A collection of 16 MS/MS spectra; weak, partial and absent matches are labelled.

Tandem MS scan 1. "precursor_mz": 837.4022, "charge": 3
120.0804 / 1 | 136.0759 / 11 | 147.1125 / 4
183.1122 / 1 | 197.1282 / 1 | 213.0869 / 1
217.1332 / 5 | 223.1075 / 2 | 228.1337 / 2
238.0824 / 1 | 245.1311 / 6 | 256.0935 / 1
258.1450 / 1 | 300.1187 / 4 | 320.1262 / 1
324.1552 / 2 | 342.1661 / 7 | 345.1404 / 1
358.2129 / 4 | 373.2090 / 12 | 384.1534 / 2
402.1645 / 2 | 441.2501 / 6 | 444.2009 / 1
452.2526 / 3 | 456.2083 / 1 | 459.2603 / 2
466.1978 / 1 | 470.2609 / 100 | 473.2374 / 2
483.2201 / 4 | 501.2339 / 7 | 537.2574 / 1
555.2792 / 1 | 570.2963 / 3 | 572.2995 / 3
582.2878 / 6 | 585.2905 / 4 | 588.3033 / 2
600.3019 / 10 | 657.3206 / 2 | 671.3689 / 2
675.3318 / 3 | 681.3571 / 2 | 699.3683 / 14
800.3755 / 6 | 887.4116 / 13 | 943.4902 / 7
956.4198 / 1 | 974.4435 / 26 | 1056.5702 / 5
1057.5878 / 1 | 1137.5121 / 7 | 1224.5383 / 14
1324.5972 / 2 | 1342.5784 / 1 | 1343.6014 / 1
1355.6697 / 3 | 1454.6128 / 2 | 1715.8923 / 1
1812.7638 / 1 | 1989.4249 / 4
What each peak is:
  147.11 y1
  373.21 y3
  470.26 y4
  585.29 y5
  800.38 y7
  887.41 y8
  444.20 y8++
  974.44 y9
  1137.51 y10
  1224.54 y11
  1454.61 y13
  402.16 b4
  501.23 b5
  600.30 b6
  699.37 b7
  943.49 b9
  1056.57 b10
  258.15 y2-H2O
  452.25 y4-H2O
  956.42 y9-H2O
  256.09 b3-H2O
  384.15 b4-H2O
  483.22 b5-H2O
  582.29 b6-H2O
  681.36 b7-H2O
  1355.67 b13-H2O
  473.24 a5
  671.37 a7
  197.13 internal VP
  213.09 internal DP
  217.13 internal PF-CO
  228.13 internal QV
  245.13 internal PF
  324.16 internal PPE
  345.14 internal N(+0.98)TQ
  358.21 internal PFL
  459.26 internal PFLT
  588.30 internal PFLTE
  675.33 internal PFLTES
  120.08 Imm-F
  136.08 Imm-Y
Best hit: GN(+0.98)TQVVVPFLTESYSSSQDPPEK 90%

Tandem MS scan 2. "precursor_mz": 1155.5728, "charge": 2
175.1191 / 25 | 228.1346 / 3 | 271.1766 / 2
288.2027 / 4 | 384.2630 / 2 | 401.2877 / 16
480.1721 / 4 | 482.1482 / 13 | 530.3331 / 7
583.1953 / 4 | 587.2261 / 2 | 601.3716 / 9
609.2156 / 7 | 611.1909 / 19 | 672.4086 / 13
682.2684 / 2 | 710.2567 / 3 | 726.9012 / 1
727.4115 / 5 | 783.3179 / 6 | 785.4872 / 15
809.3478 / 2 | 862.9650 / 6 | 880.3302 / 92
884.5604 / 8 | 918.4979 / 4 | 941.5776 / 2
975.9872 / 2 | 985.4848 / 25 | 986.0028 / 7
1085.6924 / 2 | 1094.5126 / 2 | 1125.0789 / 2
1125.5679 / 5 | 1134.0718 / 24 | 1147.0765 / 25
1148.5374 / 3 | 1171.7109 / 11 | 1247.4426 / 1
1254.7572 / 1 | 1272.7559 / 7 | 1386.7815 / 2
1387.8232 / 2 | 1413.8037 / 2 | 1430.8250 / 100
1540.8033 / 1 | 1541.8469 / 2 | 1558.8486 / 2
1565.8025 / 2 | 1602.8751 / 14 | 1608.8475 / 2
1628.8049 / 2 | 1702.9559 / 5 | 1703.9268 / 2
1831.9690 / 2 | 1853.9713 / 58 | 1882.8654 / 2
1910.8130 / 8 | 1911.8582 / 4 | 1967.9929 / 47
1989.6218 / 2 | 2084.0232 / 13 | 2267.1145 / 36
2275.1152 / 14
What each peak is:
  175.12 y1
  288.20 y2
  401.29 y3
  530.33 y4
  601.37 y5
  672.41 y6
  785.49 y7
  884.56 y8
  1171.71 y11
  1272.76 y12
  1430.83 y14
  1602.88 y16
  1967.99 y19
  228.13 b2
  480.17 b4
  609.22 b5
  880.33 b8
  271.18 y2-NH3
  384.26 y3-NH3
  1254.76 y12-H2O
  1413.80 y14-NH3
  975.99 y19-NH3++
  1147.08 parent-NH3++
Best hit: VQDDEVGDGTTSVTVLAAELLR plus a sodium ion in place of a proton (+21.982 Da), site not determined 90%

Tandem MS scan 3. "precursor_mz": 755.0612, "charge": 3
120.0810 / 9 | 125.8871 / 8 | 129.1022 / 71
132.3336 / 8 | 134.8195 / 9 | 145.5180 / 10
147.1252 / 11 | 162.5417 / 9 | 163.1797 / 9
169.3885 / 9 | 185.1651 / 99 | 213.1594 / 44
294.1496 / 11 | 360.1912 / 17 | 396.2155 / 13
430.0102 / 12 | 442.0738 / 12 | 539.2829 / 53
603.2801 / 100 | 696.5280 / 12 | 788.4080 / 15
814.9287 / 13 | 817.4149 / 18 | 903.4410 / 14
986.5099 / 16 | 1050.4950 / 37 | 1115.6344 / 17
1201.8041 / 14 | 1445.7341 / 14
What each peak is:
  294.15 y2
  603.28 y5
  788.41 y7
  903.44 y8
  1050.50 y9
  213.16 b2
  129.10 y1-H2O
  539.28 y5-CH4SO
  185.17 a2
  360.19 internal PVY
  120.08 Imm-F
Best hit: LVEN(+0.98)GIKPVYVFDGKPPDM(+15.99)K 90%

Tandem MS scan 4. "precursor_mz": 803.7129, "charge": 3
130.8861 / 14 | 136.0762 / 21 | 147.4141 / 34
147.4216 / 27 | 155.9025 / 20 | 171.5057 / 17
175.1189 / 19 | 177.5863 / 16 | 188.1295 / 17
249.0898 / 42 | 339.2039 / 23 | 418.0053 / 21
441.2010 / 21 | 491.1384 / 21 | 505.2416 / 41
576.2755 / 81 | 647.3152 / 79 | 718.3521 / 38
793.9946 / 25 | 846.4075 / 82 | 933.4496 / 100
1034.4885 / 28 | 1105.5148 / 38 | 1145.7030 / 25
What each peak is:
  175.12 y1
  505.24 y5
  576.28 y6
  647.32 y7
  718.35 y8
  846.41 y10
  933.45 y11
  1034.49 y12
  1105.51 y13
  249.09 b2
  339.20 internal PLQ
Best hit: TM(+15.99)PLQWALDTEATSGAAAAGGESR picked at isotope +2 85%

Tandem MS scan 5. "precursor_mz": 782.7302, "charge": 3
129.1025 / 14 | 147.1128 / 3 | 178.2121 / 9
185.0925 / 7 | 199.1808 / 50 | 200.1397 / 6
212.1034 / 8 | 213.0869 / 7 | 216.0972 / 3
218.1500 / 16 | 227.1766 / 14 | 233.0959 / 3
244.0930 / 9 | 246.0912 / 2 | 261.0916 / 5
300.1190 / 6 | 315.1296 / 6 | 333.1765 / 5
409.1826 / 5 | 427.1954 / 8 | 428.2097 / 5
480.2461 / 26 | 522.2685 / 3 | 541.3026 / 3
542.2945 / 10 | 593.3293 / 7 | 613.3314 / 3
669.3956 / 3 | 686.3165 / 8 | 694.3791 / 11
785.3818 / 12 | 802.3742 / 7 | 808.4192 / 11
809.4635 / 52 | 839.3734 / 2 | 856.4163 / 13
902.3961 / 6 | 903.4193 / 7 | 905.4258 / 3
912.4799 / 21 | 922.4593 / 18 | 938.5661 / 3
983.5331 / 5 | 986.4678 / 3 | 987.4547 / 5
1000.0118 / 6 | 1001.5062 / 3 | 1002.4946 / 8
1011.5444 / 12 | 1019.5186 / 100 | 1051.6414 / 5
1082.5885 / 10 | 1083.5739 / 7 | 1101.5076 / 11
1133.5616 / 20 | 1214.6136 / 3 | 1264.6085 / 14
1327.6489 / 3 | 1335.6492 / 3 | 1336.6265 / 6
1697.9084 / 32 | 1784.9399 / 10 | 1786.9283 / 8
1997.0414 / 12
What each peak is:
  147.11 y1
  218.15 y2
  333.18 y3
  480.25 y4
  593.33 y5
  694.38 y6
  808.42 y7
  922.46 y8
  1019.52 y9
  1133.56 y10
  1264.61 y11
  1335.65 y12
  227.18 b2
  541.30 b6
  669.40 b7
  912.48 b9
  1011.54 b10
  1082.59 b11
  129.10 y1-H2O
  200.14 y2-H2O
  905.43 y8-NH3
  1001.51 y9-H2O
  1002.49 y9-NH3
  199.18 a2
  212.10 internal NP
  216.10 internal NT
  244.09 internal N(+0.98)Q
  246.09 internal MN
  315.13 internal GDAA
  427.20 internal PNNT
Best hit: LIGDAAKN(+0.98)QVAMNPNNTIFDAK 85% / LIGDAAKNQ(+0.98)VAMNPNNTIFDAK 10%
Positional isomers that this scan does not fully resolve.

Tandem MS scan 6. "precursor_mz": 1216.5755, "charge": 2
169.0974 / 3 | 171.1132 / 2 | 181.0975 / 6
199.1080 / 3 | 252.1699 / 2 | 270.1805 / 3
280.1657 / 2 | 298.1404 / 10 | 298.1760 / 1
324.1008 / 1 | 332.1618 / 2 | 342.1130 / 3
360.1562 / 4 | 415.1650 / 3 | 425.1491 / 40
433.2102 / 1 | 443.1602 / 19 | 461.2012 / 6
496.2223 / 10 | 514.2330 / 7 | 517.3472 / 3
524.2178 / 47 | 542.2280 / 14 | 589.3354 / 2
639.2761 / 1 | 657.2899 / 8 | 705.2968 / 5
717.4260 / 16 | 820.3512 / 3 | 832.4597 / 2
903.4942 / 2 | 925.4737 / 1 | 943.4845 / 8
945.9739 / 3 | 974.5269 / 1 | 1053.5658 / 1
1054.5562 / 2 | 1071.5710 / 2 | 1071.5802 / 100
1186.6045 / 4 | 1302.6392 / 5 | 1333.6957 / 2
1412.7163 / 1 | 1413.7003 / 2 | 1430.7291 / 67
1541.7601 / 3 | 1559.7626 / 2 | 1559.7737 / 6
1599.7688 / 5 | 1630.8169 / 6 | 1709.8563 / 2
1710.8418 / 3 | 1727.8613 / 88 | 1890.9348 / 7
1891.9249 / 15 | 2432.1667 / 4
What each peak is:
  517.35 y4
  717.43 y6
  832.46 y7
  903.49 y8
  974.53 y9
  1071.58 y10
  1186.60 y11
  1333.70 y12
  1430.73 y13
  1559.77 y14
  1630.82 y15
  1727.86 y16
  1890.93 y17
  945.97 y17++
  342.11 b3
  443.16 b4
  542.23 b5
  705.30 b6
  1053.57 y10-H2O
  1054.56 y10-NH3
  1412.72 y13-H2O
  1413.70 y13-NH3
  1541.76 y14-H2O
  1709.86 y16-H2O
  1710.84 y16-NH3
  324.10 b3-H2O
  425.15 b4-H2O
  524.22 b5-H2O
  415.17 a4
  514.23 a5
  169.10 internal PA
  171.11 internal TP-CO
  181.10 internal TP-H2O
  199.11 internal TP
  280.17 internal PTV-H2O
  298.14 internal PAE
  298.18 internal PTV
  332.16 internal YPA
  360.16 internal PFD
  461.20 internal YPAE
  657.29 internal PAEPFD
Best hit: C(+39.99)TPTVYPAEPFDPAADAETLRK 70%

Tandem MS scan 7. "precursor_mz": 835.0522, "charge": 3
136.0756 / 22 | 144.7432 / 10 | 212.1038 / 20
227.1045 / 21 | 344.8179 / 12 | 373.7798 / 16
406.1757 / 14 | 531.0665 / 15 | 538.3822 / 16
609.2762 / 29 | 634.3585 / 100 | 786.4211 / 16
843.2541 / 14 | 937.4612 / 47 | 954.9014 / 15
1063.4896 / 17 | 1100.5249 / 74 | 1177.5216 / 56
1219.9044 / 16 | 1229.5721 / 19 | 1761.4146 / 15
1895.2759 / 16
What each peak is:
  634.36 y5
  937.46 y8
  1100.52 y9
  1229.57 y10
  609.28 b5
  1063.49 b9
  1177.52 b10
  212.10 internal NP
  227.10 internal PE
  136.08 Imm-Y
Best hit: GPW(+31.99)VHPEIDNPEYTSDPNLYK 35%

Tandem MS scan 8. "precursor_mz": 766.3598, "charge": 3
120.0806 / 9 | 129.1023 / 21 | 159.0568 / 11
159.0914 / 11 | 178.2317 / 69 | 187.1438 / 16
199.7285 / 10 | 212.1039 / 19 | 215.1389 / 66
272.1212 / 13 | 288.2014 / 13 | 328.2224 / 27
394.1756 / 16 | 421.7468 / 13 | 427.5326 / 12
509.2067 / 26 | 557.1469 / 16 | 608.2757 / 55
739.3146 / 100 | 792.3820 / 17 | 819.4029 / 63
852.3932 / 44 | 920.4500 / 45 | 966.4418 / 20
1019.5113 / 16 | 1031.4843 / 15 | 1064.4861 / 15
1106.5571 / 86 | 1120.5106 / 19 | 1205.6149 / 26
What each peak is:
  394.18 y3
  509.21 y4
  608.28 y5
  739.31 y6
  852.39 y7
  966.44 y8
  1120.51 y10
  792.38 b6
  129.10 y1-H2O
  120.08 Imm-F
  159.09 Imm-W
Best hit: KIWC(+57.02)FGPEGTGPNIMVDC(+57.02)SK picked at isotope +1 90%

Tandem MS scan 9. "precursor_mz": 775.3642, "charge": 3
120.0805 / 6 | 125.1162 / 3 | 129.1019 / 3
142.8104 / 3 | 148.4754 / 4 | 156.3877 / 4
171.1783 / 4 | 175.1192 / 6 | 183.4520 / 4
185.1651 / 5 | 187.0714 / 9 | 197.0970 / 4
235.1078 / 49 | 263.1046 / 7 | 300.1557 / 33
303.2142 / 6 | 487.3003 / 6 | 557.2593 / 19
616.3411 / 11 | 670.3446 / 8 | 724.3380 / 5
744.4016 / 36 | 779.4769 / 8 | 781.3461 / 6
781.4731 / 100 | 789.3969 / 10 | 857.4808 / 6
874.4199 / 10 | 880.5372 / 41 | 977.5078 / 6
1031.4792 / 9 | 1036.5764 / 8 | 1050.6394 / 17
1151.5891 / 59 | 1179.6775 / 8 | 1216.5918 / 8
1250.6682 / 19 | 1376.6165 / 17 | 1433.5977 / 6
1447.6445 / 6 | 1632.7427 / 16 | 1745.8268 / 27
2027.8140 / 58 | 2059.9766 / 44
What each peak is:
  303.21 y2
  789.40 y6
  1216.59 y10
  1376.62 y11
  1447.64 y12
  724.34 y12++
  781.35 y13++
  1632.74 y14
  1745.83 y15
  2059.98 y19
  263.10 b2
  129.10 y1-H2O
  235.11 a2
  120.08 Imm-F
Best hit: DFGGTVLANAC(+57.02)GPC(+57.02)IGQWDRK picked at isotope +2 90%

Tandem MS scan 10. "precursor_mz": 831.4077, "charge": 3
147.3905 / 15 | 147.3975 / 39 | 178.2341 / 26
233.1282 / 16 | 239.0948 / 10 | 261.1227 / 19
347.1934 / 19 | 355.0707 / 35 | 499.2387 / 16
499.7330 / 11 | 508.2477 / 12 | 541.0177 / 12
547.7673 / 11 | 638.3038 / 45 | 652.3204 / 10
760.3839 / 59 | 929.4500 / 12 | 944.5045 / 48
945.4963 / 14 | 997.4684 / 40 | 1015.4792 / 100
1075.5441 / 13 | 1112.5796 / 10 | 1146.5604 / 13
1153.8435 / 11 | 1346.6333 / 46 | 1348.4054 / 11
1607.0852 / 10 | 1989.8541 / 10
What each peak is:
  347.19 y3
  760.38 y7
  944.50 y9
  1075.54 y10
  1015.48 b9
  508.25 b9++
  638.30 b11++
  1346.63 b12
  997.47 b9-H2O
  499.24 b9-H2O++
  499.73 b9-NH3++
  547.77 b10-H2O++
  233.13 internal PY-CO
  261.12 internal PY
Best hit: (+43.01)-VKADRDEASPYAAMLAAQDVAEK 35%

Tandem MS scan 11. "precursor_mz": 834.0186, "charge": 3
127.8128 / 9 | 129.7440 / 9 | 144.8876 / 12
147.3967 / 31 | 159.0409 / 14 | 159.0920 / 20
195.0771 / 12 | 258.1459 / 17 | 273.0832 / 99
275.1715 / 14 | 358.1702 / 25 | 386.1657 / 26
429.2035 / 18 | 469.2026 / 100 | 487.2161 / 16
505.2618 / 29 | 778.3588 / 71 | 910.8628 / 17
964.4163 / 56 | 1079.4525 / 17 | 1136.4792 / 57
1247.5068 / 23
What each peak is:
  275.17 y2
  505.26 y4
  778.36 y7
  964.42 y9
  1079.45 y10
  1136.48 y11
  159.04 b1
  273.08 b2
  386.17 b3
  487.22 b4
  258.15 y2-NH3
  1247.51 y12-NH3
  469.20 b4-H2O
  358.17 a3
  159.09 Imm-W
Best hit: (+43.01)-DNLTLWTSDM(+15.99)QGDGESGETEQK 20% / (+43.01)-DNLTLW(+15.99)TSDMQGDGESGETEQK 15%
Positional isomers that this scan does not fully resolve.

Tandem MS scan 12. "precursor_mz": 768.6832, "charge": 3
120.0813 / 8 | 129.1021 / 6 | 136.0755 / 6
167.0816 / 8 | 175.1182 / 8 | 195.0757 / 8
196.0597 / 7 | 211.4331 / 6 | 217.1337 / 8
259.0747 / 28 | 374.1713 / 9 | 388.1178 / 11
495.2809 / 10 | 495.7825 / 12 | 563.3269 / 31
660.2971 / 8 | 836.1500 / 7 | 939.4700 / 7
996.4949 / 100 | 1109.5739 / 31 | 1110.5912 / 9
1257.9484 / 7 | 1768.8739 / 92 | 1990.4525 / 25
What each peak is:
  175.12 y1
  563.33 y4
  939.47 y8
  996.49 y9
  1109.57 y10
  1768.87 y16
  259.07 b2-H2O
  388.12 b3-H2O
  374.17 internal EPF
  660.30 internal PFEASQ
  120.08 Imm-F
  136.08 Imm-Y
Best hit: EM(+15.99)EEPFEASQIGSSAMPYKR picked at isotope +1 90%

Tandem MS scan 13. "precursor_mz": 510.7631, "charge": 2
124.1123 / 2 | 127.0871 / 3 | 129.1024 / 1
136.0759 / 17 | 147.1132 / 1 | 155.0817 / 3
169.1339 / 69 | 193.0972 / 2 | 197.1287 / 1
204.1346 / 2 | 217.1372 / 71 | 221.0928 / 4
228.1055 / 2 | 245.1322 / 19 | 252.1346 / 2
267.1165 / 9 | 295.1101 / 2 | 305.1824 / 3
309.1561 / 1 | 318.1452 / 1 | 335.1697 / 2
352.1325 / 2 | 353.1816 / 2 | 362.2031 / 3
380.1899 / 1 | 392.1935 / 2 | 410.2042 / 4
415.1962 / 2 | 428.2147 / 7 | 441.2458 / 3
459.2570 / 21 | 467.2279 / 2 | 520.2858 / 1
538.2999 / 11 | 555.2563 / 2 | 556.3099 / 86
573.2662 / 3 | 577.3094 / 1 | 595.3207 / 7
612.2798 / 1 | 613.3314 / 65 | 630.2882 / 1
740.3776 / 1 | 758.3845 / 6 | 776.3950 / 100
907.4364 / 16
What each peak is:
  147.11 y1
  204.13 y2
  305.18 y3
  362.20 y4
  459.26 y5
  556.31 y6
  613.33 y7
  776.40 y8
  907.44 y9
  245.13 b2
  129.10 y1-H2O
  441.25 y5-H2O
  538.30 y6-H2O
  595.32 y7-H2O
  758.38 y8-H2O
  380.19 y8-NH3++
  217.14 a2
  127.09 internal GP-CO
  155.08 internal GP
  193.10 internal YG-CO
  221.09 internal YG
  252.13 internal GPP
  267.12 internal MY-CO
  295.11 internal MY
  309.16 internal GPPG
  318.15 internal YGP
  352.13 internal MYG
  353.18 internal PPGT
  410.20 internal PPGTG
  415.20 internal YGPP
  136.08 Imm-Y
Best hit: LMYGPPGTGK 99%

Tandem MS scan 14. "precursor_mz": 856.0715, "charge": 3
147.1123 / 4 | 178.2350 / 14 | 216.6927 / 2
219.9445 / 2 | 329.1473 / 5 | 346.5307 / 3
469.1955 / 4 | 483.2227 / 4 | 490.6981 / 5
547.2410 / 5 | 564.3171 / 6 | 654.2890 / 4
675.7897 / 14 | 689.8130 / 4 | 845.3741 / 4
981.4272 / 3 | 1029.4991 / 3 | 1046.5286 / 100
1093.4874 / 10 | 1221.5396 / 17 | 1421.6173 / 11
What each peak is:
  147.11 y1
  564.32 y5
  1046.53 y10
  490.70 b8++
  1093.49 b9
  547.24 b9++
  1221.54 b10
  675.79 b11++
  1421.62 b12
  1029.50 y10-NH3
  329.15 internal QEA
  483.22 internal PGDNV
Best hit: (+43.01)-SVEM(+15.99)HHEALQEAVPGDNVGFNVK 35%

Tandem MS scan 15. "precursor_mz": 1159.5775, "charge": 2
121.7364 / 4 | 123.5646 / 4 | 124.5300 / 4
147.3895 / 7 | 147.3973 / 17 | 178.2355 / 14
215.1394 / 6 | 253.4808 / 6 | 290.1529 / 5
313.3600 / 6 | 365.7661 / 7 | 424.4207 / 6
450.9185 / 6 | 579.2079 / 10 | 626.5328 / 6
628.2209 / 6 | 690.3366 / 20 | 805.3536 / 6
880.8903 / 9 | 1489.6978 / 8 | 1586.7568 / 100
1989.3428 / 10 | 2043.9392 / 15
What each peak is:
  690.34 y7
  805.35 y8
  1489.70 y15
  1586.76 y16
  215.14 b2
Best hit: TLLTSNTPPSTNTALDC(+57.02)GAGIGR picked at isotope +1 60%

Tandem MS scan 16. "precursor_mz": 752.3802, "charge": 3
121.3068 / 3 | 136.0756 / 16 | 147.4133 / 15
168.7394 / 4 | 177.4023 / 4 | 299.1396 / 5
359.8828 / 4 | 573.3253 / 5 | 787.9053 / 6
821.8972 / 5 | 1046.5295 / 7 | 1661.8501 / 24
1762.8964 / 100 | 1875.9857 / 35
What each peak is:
  573.33 y9++
  787.91 y13++
  1661.85 y14
  1762.90 y15
  1875.99 y16
  136.08 Imm-Y
Best hit: YSQLTSSNLDSKLREDLER picked at isotope +1 80% / YSQ(+0.98)LTSSNLDSKLREDLER 10%
The 1 Da shift has two readings: isotope or deamidation.

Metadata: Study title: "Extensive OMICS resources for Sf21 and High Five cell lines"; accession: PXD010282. Species listed for the study: Spodoptera frugiperda and Trichoplusia ni. enzyme=trypsin. Peaks come from MaxQuant's processed lists, in which most multiply charged fragments are given as 1+.